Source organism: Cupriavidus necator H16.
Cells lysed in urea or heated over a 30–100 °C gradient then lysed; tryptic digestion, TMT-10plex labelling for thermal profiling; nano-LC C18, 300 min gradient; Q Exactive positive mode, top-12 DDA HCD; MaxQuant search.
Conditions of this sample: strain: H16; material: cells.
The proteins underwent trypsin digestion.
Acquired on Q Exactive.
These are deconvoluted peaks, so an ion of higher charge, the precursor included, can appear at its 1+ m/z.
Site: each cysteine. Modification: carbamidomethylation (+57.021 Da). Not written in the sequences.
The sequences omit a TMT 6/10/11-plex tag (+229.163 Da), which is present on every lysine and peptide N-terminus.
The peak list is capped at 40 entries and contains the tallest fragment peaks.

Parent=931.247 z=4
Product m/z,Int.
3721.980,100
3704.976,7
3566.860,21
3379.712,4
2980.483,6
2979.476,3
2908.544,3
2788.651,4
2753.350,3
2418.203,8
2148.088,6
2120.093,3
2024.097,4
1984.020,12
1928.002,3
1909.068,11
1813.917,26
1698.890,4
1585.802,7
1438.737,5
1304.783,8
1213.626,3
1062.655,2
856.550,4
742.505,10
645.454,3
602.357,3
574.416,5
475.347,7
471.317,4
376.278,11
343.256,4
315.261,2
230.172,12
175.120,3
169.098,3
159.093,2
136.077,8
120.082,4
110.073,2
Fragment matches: 120.082 is F immonium; 136.077 is Y immonium; 169.098 is internal PA; 230.172 is intact tag; 315.261 is a1; 343.256 is b1; 376.278 is y1; 471.317 is b2; 475.347 is y2; 574.416 is y3; 602.357 is b3; 645.454 is y4; 742.505 is y5; 856.550 is y6; 1213.626 is b8; 1304.783 is y10; 1438.737 is b11; 1585.802 is b12; 1698.890 is b13; 1813.917 is b14; 1909.068 is y16; 1984.020 is b16; 2024.097 is y17; 2418.203 is b20; 2753.350 is b23; 2908.544 is y25; 2980.483 is b25; 3379.712 is y29; 3721.980 is precursor
Best match: LQMPDRENPGAFIDIGYVGDIEAINPAVVK and a sodium ion in place of a proton (+21.982 Da), position not fixed by the fragments, 90%
Source protein: Acetylglutamate kinase (argB, Q0KF61)
Location: 149-178
Organism: Cupriavidus necator